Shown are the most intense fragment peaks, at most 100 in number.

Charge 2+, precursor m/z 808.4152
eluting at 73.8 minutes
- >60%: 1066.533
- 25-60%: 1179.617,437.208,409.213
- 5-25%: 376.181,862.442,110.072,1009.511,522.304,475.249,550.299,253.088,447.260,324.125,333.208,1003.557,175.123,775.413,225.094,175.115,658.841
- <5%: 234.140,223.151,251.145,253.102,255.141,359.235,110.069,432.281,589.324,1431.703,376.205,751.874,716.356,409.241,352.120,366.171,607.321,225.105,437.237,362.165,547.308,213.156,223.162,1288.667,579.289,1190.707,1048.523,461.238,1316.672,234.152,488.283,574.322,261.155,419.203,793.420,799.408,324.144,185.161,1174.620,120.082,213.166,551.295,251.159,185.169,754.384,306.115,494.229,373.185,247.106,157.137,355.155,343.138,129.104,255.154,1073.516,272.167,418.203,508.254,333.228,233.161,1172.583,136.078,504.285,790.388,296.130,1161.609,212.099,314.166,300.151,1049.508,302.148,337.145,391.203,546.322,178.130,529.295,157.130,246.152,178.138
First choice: IADHLGFSWTELAR
Estimated probability: 99%
PTMs: none
Monoisotopic mass: 1614.8154 Da
Precursor error: +0.3 ppm
Protein match: Ankyrin-2 (ANK2, Q01484)
Observed mass: 1614.816 Da
Residues the ladder does not order: W9-T10, E11-R14
Assigned peaks: 488.283 (y4), 775.413 (y6), 862.442 (y7), 1009.511 (y8), 1066.533 (y9), 1179.617 (y10), 1316.672 (y11), 658.841 (y11^2), 1431.703 (y12), 716.356 (y12^2), 751.874 (y13^2), 550.299 (b5), 607.321 (b6), 754.384 (b7), 1048.523 (y9-H2O), 1049.508 (y9-NH3), 1161.609 (y10-H2O), 419.203 (b4-H2O), 522.304 (a5), 799.408 (precursor-H2O^2), 110.072 (imm. H), 120.082 (imm. F)

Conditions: This sample is of Homo sapiens origin. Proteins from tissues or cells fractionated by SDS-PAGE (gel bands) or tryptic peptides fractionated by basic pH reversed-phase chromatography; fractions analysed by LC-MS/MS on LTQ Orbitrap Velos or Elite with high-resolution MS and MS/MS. Sample conditions: clinical group: histologically normal; time: adult; material: frontal cortex; extract: basic reversed-phase peptide fractionation; method: basic reversed-phase fractionation, LTQ Orbitrap Elite; fraction: 02. Fragmentation method: HCD.